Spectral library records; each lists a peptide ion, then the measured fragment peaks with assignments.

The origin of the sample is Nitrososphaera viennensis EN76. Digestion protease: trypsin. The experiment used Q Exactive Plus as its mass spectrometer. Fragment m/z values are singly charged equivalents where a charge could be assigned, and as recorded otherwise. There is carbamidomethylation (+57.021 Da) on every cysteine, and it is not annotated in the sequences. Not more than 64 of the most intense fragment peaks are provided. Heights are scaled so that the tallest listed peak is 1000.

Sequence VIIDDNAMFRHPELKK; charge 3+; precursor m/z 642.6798
* 147.113	95 (y1)
* 175.119	10
* 185.165	1000 (a2)
* 199.180	36
* 213.160	332 (b2)
* 223.694	12
* 227.102	29 (int(PE))
* 242.186	58 (int(LK))
* 257.124	15
* 275.208	81 (y2)
* 301.116	10 (int(DNA))
* 340.187	18 (int(PEL))
* 347.228	16
* 388.291	69 (y3)
* 416.139	16 (int(DDNA))
* 468.282	29 (int(PELK))
* 607.254	15
* 614.387	101 (y5)
* 676.864	21 (y11-H2O^2+)
* 706.345	20
* 712.409	16
* 720.326	19
* 727.842	22
* 793.389	17
* 826.442	60
* 827.439	73
* 872.387	17
* 907.551	23 (y7)
* 925.496	11
* 926.500	21
* 963.436	27
* 1027.554	72
* 1046.525	13
* 1054.613	18 (y8)
* 1100.490	98
* 1101.514	11
* 1185.655	21 (y9)
* 1215.545	16
* 1326.594	133
* 1370.727	120 (y11)
* 1439.677	12
* 1485.765	154 (y12)
* 1567.752	126
* 1600.788	336 (y13)
* 1695.853	116 (y14-H2O)
* 1713.874	794 (y14)
* 1826.955	64 (y15)
Assignment confidence: very strong, 99%

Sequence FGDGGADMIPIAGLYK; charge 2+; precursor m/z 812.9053
* 120.081	513 (imm(F))
* 129.103	66 (y1-H2O)
* 130.086	17 (y1-NH3)
* 136.076	51 (imm(Y))
* 147.113	46 (y1)
* 177.102	21 (a2)
* 183.149	34 (int(IP-CO))
* 205.097	101 (b2)
* 211.144	32 (int(IP))
* 212.103	16
* 230.077	80 (int(GDG))
* 242.150	16 (int(IAG))
* 244.093	16 (int(GAD))
* 245.129	22
* 269.088	23
* 282.181	14 (int(PIA))
* 283.138	16
* 301.115	63 (int(DGGA))
* 310.176	111 (y2)
* 313.113	14
* 320.124	111 (b3)
* 332.125	14
* 339.203	66 (int(PIAG))
* 340.124	31
* 358.137	38
* 377.144	20 (b4)
* 389.143	14
* 398.131	15
* 403.162	14
* 406.172	19
* 416.142	39
* 423.260	16 (y3)
* 424.291	63
* 432.151	16
* 452.287	89 (int(PIAGL))
* 455.152	22
* 460.178	15
* 473.163	24
* 477.208	40 (a6)
* 480.282	124 (y4)
* 487.196	14 (b6-H2O)
* 505.204	36 (b6)
* 547.179	23
* 551.318	178 (y5)
* 574.228	18
* 587.356	17
* 602.222	59 (b7-H2O)
* 604.209	19
* 615.349	49 (int(PIAGLY))
* 620.228	42 (b7)
* 633.361	17
* 688.290	16
* 733.264	20 (b8-H2O)
* 751.271	39 (b8)
* 761.455	1000 (y7)
* 846.345	17 (b9-H2O)
* 864.360	14 (b9)
* 874.544	129 (y8)
* 1005.581	146 (y9)
* 1120.610	243 (y10)
* 1191.658	68
* 1248.665	57 (y12)
* 1304.684	69
* 1477.740	20 (y15)
Assignment confidence: very strong, 99%